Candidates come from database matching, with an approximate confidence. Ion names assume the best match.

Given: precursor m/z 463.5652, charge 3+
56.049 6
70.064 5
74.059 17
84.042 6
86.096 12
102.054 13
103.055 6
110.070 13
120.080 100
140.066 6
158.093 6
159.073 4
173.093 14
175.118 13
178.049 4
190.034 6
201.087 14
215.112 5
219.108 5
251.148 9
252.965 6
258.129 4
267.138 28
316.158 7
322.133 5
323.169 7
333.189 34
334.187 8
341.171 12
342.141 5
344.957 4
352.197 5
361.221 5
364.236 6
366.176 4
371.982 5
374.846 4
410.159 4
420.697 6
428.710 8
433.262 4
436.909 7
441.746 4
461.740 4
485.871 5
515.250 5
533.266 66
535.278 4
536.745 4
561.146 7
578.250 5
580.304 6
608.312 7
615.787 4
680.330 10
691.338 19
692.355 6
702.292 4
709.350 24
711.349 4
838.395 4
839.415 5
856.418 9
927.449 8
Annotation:
ion	m/z
y1	175.118
y3	333.189
y5	533.266
y5 2+	267.138
y6	680.330
b2	251.148
b3	364.236
b5	608.312
b6	709.350
b7	856.418
b7 2+	428.710
b8	927.449
y1-NH3	158.093
y3-NH3	316.158
y5-H2O	515.250
y5-H2O 2+	258.129
b6-H2O	691.338
b7-H2O	838.395
a5	580.304
int. AE-CO	173.093
int. AE	201.087
int. HLD	366.176
immonium T	74.059
immonium L/I	86.096
immonium E	102.054
immonium H	110.070
immonium F	120.080
Proposed sequence: LHLDETFAEGTR, 99%
PTMs: none
Chemical formula: C60H93N17O21
Monoisotopic mass: 1387.6732 Da
Error: +0.4 ppm
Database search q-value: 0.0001
Residues the ladder does not order: L1-H2, D4-E5, G10-T11

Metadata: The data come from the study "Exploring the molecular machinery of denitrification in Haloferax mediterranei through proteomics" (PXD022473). The sample analysed here came from Haloferax mediterranei ATCC 33500. Sample details: strain: R-4 (ATCC 33500); material: membrane fraction (detergent micelles); genotype: wild type; treatment: anaerobic with 50 mM nitrate (denitrifying); time: 6 days anaerobic incubation; medium: 20% salt water with 0.5% yeast extract; extract: Triton X-100 solubilised membrane proteins; method: reversed-phase peptide LC, positive ESI QTOF, Auto MS/MS. The proteins were cleaved with trypsin. Fragmented using CID.